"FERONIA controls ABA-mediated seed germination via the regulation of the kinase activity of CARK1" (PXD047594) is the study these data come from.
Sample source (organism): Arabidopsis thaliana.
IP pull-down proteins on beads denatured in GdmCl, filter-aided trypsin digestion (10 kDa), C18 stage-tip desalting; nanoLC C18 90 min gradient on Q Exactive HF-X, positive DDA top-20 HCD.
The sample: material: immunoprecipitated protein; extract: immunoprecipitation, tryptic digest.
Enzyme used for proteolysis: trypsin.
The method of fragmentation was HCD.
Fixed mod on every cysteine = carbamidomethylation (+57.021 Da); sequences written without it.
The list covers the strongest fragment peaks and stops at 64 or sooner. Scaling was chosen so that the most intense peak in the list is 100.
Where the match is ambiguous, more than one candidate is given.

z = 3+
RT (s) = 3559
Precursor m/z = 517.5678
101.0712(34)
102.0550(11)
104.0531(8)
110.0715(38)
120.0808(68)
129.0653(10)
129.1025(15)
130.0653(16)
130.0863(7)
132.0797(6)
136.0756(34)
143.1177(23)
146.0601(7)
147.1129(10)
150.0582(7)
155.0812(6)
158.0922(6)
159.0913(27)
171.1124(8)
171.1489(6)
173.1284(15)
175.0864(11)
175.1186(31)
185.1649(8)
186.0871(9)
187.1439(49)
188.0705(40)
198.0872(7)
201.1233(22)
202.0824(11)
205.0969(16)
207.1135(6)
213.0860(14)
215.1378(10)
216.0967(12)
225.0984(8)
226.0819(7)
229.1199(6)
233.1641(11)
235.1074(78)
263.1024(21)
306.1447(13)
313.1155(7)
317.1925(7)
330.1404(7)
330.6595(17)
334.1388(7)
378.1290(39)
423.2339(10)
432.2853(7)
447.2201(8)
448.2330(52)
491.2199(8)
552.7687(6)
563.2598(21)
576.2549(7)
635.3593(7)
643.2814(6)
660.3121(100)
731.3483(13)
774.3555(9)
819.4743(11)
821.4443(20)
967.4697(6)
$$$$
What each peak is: 175.12 -> y1, 317.19 -> y3, 448.23 -> y4, 563.26 -> y5, 660.31 -> y6, 330.66 -> y6^2+, 731.35 -> y7, 263.10 -> b2, 378.13 -> b3, 158.09 -> y1-NH3, 643.28 -> y6-NH3, 235.11 -> a2, 173.13 -> LS-CO internal, 201.12 -> LS internal, 202.08 -> SN internal, 213.09 -> PD internal, 229.12 -> DL internal, 330.14 -> SNQ internal, 101.07 -> immonium Q, 104.05 -> immonium M, 120.08 -> immonium F
Candidate: DFDLSNQAPDMAAR
Estimated probability: 0.99
Modified residues: none
Intensity explained: 51%
Bond coverage: 8 of 13
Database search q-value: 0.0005
Observed mass: 1549.682 Da
Residues the ladder does not order: D1-F2, L4-Q7